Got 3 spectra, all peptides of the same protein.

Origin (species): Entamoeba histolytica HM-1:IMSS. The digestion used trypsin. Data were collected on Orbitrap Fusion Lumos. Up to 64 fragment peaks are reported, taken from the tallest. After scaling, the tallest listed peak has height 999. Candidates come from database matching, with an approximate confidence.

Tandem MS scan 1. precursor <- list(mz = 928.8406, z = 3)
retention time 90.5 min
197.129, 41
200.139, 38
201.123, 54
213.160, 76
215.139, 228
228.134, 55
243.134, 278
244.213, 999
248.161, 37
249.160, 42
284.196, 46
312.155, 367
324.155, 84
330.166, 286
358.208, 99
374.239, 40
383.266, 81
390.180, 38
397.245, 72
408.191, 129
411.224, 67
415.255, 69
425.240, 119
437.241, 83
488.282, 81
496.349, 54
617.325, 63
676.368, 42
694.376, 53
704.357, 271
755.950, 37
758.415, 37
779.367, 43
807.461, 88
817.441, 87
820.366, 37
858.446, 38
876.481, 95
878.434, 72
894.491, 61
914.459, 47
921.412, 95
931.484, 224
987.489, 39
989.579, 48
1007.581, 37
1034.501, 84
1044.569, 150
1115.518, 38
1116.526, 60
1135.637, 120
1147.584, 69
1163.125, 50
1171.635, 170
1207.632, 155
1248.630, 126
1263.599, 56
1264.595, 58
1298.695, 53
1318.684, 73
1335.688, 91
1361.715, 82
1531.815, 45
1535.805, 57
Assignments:
* 312.155 = b3-H2O
* 330.166 = b3
* 243.134 = b2
* 704.357 = y6
* 215.139 = a2
* 931.484 = y8
* 1171.635 = y21++
* 1207.632 = y10
* 1044.569 = y9
* 425.240 = b4-H2O
* 1335.688 = y11
* 817.441 = y7
* 324.155 = internal PPE
* 437.241 = internal IPPE
* 488.282 = y4
* 617.325 = y5
* 1535.805 = y13
* 228.134 = internal LN
* 201.123 = internal SI
* 1163.125 = y21-NH3++
* 914.459 = y8-NH3
* 374.239 = y3
* 200.139 = internal LN-CO
Possible identities:
#1 LESIPPEIGSLLSLQYLNISENNLK, probability 0.99
Probably mixed in: IVIGLLTLLTDETNDVK, 2+, precursor 929.03. Ions: b2 213.160, b4 383.266, b5 496.349, y7 820.366, y8 921.412, y9 1034.501, y10 1147.584, y11 1248.630, y12 1361.715, y14 1531.815

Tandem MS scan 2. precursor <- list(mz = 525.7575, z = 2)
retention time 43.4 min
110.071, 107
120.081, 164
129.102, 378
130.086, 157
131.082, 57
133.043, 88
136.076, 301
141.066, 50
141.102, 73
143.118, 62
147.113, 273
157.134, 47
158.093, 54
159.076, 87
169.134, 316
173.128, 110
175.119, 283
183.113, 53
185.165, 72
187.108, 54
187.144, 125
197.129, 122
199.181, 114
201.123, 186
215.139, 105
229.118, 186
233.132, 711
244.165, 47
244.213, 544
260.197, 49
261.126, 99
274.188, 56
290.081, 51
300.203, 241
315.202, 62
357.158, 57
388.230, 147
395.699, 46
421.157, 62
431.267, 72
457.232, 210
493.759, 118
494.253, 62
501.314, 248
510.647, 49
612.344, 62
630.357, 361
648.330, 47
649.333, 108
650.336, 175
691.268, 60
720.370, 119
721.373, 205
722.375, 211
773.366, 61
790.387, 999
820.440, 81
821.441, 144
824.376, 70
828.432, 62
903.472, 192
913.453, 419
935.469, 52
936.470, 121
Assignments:
* 790.387 = y6
* 233.132 = a2
* 630.357 = y5
* 175.119 = y1
* 501.314 = y4
* 903.472 = y7
* 388.230 = y3
* 197.129 = b2-CH4SO
* 493.759 = precursor-CH4SO++
* 261.126 = b2
* 133.043 = Imm-C(cam)
* 421.157 = b3
* 612.344 = y5-H2O
* 773.366 = y6-NH3
* 357.158 = b3-CH4SO
* 274.188 = y2
* 158.093 = y1-NH3
* 395.699 = y6++
Possible identities:
#1 M(ox)LC(cam)ELNVR, probability 0.99

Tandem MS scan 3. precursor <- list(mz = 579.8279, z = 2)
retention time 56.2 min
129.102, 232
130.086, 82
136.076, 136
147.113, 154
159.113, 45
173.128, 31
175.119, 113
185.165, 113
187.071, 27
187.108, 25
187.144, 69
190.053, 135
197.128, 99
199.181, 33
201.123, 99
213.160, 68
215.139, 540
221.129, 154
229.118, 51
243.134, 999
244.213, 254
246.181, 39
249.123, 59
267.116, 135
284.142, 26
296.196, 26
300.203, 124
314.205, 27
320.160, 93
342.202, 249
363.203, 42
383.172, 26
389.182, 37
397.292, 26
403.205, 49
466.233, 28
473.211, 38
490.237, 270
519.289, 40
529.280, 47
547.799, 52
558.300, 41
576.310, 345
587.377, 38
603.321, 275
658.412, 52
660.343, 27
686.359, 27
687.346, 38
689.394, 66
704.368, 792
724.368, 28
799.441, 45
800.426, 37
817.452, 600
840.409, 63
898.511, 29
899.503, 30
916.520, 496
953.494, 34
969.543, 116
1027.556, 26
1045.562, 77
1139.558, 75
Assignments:
* 243.134 = b2
* 704.368 = y6
* 817.452 = y7
* 215.139 = a2
* 916.520 = y8
* 603.321 = y5
* 490.237 = y4
* 342.202 = b3
* 175.119 = y1
* 185.165 = internal VL-CO
* 201.123 = internal LS
* 1045.562 = y9
* 213.160 = internal VL
* 229.118 = internal EV
* 403.205 = y3
* 799.441 = y7-H2O
* 687.346 = y6-NH3
* 473.211 = y4-NH3
* 800.426 = y7-NH3
* 173.128 = internal LS-CO
* 898.511 = y8-H2O
* 686.359 = y6-H2O
* 314.205 = a3
* 1027.556 = y9-H2O
Possible identities:
#1 LEVLTLSNNR, probability 0.99

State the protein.
Leucine-rich repeat and death domain-containing protein 1 (EHI_024640, C4M0K6).

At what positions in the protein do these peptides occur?
LEVLTLSNNR (63-72), LESIPPEIGSLLSLQYLNISENNLK (121-145), MLCELNVR (270-277).

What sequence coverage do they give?
43 of 508 residues covered (8%).